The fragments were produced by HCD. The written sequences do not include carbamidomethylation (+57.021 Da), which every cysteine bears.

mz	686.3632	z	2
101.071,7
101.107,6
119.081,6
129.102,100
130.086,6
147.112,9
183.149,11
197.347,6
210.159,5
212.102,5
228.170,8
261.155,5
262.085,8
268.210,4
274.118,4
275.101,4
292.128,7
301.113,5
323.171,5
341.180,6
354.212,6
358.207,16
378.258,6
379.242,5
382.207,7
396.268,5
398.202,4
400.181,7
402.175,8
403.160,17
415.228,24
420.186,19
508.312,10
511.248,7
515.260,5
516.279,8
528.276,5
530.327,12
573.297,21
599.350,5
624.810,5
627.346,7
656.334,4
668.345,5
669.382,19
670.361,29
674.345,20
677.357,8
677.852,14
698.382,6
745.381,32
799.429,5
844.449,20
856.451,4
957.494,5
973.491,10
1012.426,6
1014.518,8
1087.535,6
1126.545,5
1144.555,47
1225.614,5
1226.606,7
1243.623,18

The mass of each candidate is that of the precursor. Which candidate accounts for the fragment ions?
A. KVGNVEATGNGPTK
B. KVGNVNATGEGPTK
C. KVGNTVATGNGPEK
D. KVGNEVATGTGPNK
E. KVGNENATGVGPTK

Choice D, KVGNEVATGTGPNK.

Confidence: very high, 99%
Peak identities:
y1-18: 129.102
y12: 1144.555
y8: 745.381
y4: 415.228
y6: 573.297
y9: 844.449
y7: 674.345
y13: 1243.623
y3: 358.207
prec-17^2: 677.852
y10: 973.491
y1: 147.112
b11: 1014.518
b2: 228.170
y5: 516.279
prec-18^2: 677.357
y13-17: 1226.606
VGNE internal: 400.181
b4-17: 382.207
b6: 627.346
b5-17: 511.248
y3-17: 341.180
b7: 698.382
y11: 1087.535
a1: 101.107
y1-17: 130.086
b13: 1225.614
b5: 528.276
y12-18: 1126.545
PN internal: 212.102
b8: 799.429
GNE internal: 301.113
b2-18: 210.159
b10: 957.494
a6: 599.350
y2: 261.155
y4-17: 398.202
b9: 856.451
y7-18: 656.334